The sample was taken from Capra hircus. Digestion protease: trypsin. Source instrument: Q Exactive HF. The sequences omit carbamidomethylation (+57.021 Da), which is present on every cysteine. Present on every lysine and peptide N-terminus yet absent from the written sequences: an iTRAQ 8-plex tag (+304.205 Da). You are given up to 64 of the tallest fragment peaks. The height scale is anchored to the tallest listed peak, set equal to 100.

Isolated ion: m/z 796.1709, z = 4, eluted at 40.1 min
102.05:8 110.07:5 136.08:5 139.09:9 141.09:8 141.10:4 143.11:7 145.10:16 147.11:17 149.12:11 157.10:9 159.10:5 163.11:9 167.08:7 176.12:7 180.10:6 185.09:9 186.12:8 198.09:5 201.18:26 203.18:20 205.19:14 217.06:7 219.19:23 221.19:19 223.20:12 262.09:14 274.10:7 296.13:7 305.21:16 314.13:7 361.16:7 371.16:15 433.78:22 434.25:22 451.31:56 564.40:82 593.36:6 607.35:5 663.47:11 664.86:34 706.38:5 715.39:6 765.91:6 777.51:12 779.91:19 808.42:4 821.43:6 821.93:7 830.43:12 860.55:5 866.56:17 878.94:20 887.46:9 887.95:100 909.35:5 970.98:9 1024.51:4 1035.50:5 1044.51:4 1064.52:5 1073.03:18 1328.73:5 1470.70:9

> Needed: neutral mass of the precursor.
Result 3180.654 Da; calc: (m/z − 1.00728) × 4.

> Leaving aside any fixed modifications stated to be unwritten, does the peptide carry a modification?
Yes, list oxidation on M16.

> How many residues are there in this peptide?
It has 20 residues.

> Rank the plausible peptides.
EKPSYDTETDPSEGLM(+15.99)NVLK
Probability correct: 99%

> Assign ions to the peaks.
ion	m/z
b(10)++	887.95
y(2)	564.40
y(1)	451.31
b(6)++	664.86
b(2)++	433.78
b(1)	434.25
b(10)-H2O++	878.94
b(8)++	779.91
b(14)++	1073.03
b(2)	866.56
intact tag	305.21
int. M(+15.99)N	262.09
y(4)	777.51
b(9)++	830.43
y(3)	663.47
int. PS	185.09
int. PS-CO	157.10
b(12)-H2O++	970.98
immonium E	102.05
b(9)-NH3++	821.93
int. TDP	314.13
int. PS-H2O	167.08
int. SEG	274.10
b(7)++	715.39
b(9)-H2O++	821.43
b(14)-NH3++	1064.52
immonium Y	136.08
y(5)-CH4SO	860.55
b(13)-H2O++	1035.50
b(7)-H2O++	706.38
b(6)	1328.73
b(5)++	607.35
b(13)++	1044.51

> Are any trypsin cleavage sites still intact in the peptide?
Missed sites: 0.

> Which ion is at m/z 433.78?
The peak at m/z 433.78 comes from b(2)++, that is, the first 2 residues (EK), charge 2+.

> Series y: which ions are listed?
y1, y2, y3 and y4.